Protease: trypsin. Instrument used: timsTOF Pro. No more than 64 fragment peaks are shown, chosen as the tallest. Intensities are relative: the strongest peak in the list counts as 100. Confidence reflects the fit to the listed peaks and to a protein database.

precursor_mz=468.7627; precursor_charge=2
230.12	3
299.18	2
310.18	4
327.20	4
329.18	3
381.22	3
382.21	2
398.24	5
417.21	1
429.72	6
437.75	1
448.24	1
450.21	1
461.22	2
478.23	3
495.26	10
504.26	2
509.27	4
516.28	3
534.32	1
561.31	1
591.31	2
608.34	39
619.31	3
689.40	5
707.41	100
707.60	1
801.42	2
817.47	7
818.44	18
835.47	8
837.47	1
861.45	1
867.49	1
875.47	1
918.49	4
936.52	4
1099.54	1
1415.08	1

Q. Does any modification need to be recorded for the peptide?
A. No, there is none to report.

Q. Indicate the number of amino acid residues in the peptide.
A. 8 residues long.

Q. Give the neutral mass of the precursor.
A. 935.511 Da, which is the difference m/z − 1.00728 multiplied by 2.

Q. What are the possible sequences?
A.
#1 TQVLNAYK (confidence 99%)

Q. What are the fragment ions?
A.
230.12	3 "b2"
299.18	2 "?"
310.18	4 "y2"
327.20	4 "?"
329.18	3 "b3"
381.22	3 "y3"
382.21	2 "?"
398.24	5 "internal VLNA"
417.21	1 "?"
429.72	6 "?"
437.75	1 "?"
448.24	1 "?"
450.21	1 "?"
461.22	2 "?"
478.23	3 "y4-NH3"
495.26	10 "y4"
504.26	2 "?"
509.27	4 "?"
516.28	3 "?"
534.32	1 "?"
561.31	1 "?"
591.31	2 "y5-NH3"
608.34	39 "y5"
619.31	3 "?"
689.40	5 "?"
707.41	100 "y6"
707.60	1 "?"
801.42	2 "?"
817.47	7 "?"
818.44	18 "y7-NH3"
835.47	8 "y7"
837.47	1 "?"
861.45	1 "?"
867.49	1 "?"
875.47	1 "?"
918.49	4 "?"
936.52	4 "parent"
1099.54	1 "?"
1415.08	1 "?"

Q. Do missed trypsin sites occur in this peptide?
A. No.

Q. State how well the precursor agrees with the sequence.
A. The m/z should be 468.7611 in theory, so the error is +3.4 ppm.

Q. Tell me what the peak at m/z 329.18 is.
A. The ion b3 accounts for m/z 329.18: the first 3 residues (TQV), charge 1+.

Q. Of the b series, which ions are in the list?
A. b2 and b3.